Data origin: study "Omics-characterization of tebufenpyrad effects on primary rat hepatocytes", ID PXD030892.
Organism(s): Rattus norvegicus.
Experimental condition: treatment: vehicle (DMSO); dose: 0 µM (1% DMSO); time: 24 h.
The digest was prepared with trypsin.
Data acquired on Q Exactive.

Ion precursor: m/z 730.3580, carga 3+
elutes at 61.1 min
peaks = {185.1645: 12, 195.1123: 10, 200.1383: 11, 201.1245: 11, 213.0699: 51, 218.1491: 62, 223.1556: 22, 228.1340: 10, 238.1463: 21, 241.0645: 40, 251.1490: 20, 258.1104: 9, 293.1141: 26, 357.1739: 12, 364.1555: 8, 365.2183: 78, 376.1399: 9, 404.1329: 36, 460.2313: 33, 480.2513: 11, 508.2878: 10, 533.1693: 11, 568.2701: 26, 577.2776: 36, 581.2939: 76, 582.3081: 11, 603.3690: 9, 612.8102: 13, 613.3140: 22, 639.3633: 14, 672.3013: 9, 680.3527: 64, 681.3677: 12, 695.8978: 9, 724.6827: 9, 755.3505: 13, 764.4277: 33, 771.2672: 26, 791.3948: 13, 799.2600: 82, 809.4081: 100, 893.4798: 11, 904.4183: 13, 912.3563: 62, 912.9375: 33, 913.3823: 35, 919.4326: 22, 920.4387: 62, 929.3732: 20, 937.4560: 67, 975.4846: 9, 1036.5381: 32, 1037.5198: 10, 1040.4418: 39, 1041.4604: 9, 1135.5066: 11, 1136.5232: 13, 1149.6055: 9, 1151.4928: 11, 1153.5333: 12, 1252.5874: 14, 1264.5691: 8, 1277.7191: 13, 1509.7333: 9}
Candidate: C(pyrocam)PYEEHIKLVQEVTDFAK
P(correct): 75%
Not ruled out: none
Peak labels: 218.15 = y2, 365.22 = y3, 480.25 = y4, 581.29 = y5, 680.35 = y6, 809.41 = y7, 937.46 = y8, 1036.54 = y9, 1149.61 = y10, 1277.72 = y11, 639.36 = y11^2, 695.90 = y12^2, 764.43 = y13^2, 893.48 = y15^2, 241.06 = b2, 404.13 = b3, 533.17 = b4, 799.26 = b6, 912.36 = b7, 1040.44 = b8, 1153.53 = b9, 577.28 = b9^2, 1252.59 = b10, 1509.73 = b12, 755.35 = b12^2, 912.94 = b15^2, 200.14 = y2-H2O, 201.12 = y2-NH3, 791.39 = y7-H2O, 920.44 = y8-NH3, 460.23 = y8-H2O^2, 1135.51 = b9-H2O, 1136.52 = b9-NH3, 568.27 = b9-H2O^2, 904.42 = b15-NH3^2, 213.07 = a2, 376.14 = a3, 724.68 = parent-NH3^3, 223.16 = internal HI-CO, 228.13 = internal VQ, 251.15 = internal HI, 258.11 = internal QE, 293.11 = internal YE, 357.17 = internal VQE, 508.29 = internal EHIK